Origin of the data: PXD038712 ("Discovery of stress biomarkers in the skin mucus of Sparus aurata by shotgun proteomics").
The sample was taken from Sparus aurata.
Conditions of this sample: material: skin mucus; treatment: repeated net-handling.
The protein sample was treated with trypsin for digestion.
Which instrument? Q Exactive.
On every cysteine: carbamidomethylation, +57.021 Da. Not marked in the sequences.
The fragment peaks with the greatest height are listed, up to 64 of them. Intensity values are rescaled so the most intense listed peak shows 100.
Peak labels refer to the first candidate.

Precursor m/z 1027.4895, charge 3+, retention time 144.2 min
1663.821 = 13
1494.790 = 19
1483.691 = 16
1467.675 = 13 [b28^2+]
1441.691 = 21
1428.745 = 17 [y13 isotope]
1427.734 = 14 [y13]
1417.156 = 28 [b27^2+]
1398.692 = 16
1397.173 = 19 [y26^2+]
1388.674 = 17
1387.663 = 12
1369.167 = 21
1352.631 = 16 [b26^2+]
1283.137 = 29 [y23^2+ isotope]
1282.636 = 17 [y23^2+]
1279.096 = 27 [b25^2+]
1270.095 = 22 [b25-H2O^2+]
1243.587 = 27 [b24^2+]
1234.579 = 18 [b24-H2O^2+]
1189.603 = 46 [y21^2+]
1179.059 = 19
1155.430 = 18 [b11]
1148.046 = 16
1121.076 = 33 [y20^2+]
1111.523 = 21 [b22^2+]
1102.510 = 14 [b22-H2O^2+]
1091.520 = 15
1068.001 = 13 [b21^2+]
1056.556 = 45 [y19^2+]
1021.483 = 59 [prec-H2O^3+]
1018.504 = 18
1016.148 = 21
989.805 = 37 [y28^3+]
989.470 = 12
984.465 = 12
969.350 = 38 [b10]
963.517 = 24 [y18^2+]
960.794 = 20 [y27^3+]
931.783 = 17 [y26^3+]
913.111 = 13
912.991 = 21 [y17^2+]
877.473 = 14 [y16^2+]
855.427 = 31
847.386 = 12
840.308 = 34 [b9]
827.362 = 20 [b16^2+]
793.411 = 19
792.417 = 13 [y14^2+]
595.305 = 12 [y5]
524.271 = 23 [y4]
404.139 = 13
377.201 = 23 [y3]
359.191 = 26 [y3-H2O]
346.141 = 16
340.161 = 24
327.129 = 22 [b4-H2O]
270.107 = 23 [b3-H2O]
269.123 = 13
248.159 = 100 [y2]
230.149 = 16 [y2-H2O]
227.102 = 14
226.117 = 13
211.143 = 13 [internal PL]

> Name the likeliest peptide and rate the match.
(ac)-ASSGGDGEHEWTAAVRPLLSASYTAFETK - 0.99